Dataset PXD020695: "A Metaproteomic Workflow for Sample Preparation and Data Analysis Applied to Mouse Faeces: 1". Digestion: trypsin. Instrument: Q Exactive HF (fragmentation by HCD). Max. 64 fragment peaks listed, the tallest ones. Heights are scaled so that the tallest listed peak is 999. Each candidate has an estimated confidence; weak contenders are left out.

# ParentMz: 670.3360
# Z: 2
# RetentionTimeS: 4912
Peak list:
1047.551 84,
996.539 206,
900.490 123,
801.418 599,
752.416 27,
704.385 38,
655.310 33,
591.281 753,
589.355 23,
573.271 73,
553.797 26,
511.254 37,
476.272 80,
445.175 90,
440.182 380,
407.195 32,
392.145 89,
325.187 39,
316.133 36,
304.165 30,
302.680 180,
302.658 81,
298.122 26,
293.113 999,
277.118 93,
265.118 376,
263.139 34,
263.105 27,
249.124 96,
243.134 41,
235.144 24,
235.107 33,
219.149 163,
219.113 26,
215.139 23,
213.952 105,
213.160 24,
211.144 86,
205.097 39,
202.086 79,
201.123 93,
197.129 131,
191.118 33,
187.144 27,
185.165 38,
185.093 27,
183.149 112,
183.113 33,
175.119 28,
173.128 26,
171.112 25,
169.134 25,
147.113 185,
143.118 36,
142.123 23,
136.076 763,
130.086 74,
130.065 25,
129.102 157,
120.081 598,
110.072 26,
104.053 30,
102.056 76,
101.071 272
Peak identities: 293.11 -> b2, 136.08 -> Imm-Y, 591.28 -> y5, 801.42 -> y7, 120.08 -> Imm-F, 440.18 -> b3, 265.12 -> a2, 147.11 -> y1, 129.10 -> y1-18, 197.13 -> internal VP, 900.49 -> y8, 183.15 -> internal PI-28, 249.12 -> internal EF-28, 277.12 -> internal EF, 445.18 -> internal PSME, 211.14 -> internal PI, 1047.55 -> y9, 102.06 -> Imm-E, 130.09 -> y1-17, 573.27 -> y5-18, 316.13 -> internal PSM, 655.31 -> internal PIPSME, 407.20 -> y3, 104.05 -> Imm-M, 185.09 -> internal PS, 298.12 -> internal PSM-18, 169.13 -> internal VP-28
Candidates:
1. YEFVPIPSMEK (very high, 98%)
Calculated mass: 1338.6530 Da
Precursor mass error: +3.3 ppm
Share of listed intensity explained: 74%
Bonds covered: 6 of 10
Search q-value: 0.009
Precursor neutral mass: 1338.657 Da